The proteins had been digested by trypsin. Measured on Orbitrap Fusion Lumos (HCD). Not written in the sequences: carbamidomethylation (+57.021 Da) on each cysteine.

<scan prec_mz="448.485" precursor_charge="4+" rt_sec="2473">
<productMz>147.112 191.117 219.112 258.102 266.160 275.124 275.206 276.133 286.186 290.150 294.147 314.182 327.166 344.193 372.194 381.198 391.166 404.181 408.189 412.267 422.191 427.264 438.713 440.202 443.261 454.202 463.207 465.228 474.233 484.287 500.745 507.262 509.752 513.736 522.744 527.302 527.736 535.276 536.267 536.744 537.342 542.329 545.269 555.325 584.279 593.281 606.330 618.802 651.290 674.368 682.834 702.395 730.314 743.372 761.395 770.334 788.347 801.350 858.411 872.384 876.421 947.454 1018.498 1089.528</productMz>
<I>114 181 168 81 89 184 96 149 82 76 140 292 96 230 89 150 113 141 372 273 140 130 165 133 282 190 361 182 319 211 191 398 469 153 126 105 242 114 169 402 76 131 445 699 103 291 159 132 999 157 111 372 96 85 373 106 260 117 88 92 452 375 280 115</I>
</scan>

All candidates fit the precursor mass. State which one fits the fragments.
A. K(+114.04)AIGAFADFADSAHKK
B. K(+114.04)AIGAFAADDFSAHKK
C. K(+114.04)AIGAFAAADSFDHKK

K(+114.04)AIGAFAAADSFDHKK, candidate C.

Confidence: secure, 99%
Annotation: 147.112 is y1, 191.117 is int AF-CO, 219.112 is int AF, 266.160 is int HK, 275.206 is y2, 276.133 is int GAF, 286.186 is a2, 290.150 is int AFA, 314.182 is b2, 372.194 is y6-H2O++, 381.198 is y6++, 412.267 is y3, 427.264 is b3, 438.713 is y7++, 465.228 is y8-H2O++, 474.233 is y8++, 484.287 is b4, 500.745 is y9-H2O++, 507.262 is b10-NH3++, 509.752 is y9++, 527.302 is y4, 536.267 is y10-H2O++, 545.269 is y10++, 555.325 is b5, 618.802 is y11++, 674.368 is y5, 682.834 is y13++, 702.395 is b6, 743.372 is y6-H2O, 761.395 is y6, 858.411 is y7-H2O, 876.421 is y7, 947.454 is y8, 1018.498 is y9, 1089.528 is y10